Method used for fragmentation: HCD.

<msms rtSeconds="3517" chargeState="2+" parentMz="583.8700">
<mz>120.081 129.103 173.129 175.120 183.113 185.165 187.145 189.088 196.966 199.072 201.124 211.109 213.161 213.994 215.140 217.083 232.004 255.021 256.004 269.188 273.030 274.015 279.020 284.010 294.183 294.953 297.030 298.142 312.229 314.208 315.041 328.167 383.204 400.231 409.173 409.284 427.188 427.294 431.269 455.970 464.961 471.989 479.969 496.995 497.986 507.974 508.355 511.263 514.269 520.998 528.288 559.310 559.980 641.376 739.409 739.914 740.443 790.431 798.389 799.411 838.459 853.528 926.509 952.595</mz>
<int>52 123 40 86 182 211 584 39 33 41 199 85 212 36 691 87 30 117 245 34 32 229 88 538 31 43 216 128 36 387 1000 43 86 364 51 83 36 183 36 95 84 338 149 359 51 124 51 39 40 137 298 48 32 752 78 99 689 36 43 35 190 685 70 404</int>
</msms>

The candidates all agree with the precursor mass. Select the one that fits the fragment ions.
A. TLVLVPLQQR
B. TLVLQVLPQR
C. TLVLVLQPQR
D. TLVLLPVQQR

The peptide is TLVLVLQPQR (C). In terms of matched b and y ions, the counts are 8 for A, 8 for B, 10 for C and 7 for D.

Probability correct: 0.99
Assignments: 175.120 -> y(1); 185.165 -> internal LV-28; 187.145 -> a(2); 213.161 -> internal LV; 215.140 -> b(2); 312.229 -> internal VLV; 314.208 -> b(3); 383.204 -> y(3)-17; 400.231 -> y(3); 409.284 -> b(4)-18; 427.294 -> b(4); 508.355 -> b(5)-18; 511.263 -> y(4)-17; 528.288 -> y(4); 641.376 -> y(5); 740.443 -> y(6); 853.528 -> y(7); 952.595 -> y(8)